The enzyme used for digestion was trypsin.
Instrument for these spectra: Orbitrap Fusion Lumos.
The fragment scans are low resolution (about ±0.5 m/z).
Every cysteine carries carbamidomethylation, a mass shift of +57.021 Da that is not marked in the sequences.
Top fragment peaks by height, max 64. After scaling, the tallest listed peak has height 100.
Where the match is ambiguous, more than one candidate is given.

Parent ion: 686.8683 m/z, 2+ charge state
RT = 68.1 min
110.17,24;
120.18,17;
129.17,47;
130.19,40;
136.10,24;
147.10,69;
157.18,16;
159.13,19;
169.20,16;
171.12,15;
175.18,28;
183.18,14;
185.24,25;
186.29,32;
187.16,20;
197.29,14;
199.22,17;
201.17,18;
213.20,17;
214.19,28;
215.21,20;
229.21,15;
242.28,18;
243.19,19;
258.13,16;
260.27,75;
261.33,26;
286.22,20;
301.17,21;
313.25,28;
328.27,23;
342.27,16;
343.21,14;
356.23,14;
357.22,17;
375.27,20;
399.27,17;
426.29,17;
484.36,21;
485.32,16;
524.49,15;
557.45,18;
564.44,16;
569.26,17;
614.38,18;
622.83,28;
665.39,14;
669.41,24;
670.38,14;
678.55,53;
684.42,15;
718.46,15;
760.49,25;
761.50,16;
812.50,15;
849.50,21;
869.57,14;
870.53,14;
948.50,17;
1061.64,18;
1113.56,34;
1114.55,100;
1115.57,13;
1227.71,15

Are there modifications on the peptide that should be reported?
No, there is none to report.

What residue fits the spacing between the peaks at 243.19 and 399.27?
Peak-to-peak difference 156.08; matches arginine (R), residue mass 156.10.

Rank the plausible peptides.
1. ELRDLLEEDIK: 0.98

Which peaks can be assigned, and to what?
129.17  y1-H2O
147.10  y1
242.28  y2-H2O
243.19  b2
260.27  y2
357.22  y3-H2O
375.27  y3
399.27  b3
869.57  b7
1113.56  b9

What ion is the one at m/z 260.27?
The peak at m/z 260.27 is the ion y2, which here means the last 2 residues (IK), charge 1+.

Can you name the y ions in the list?
y1, y2 and y3.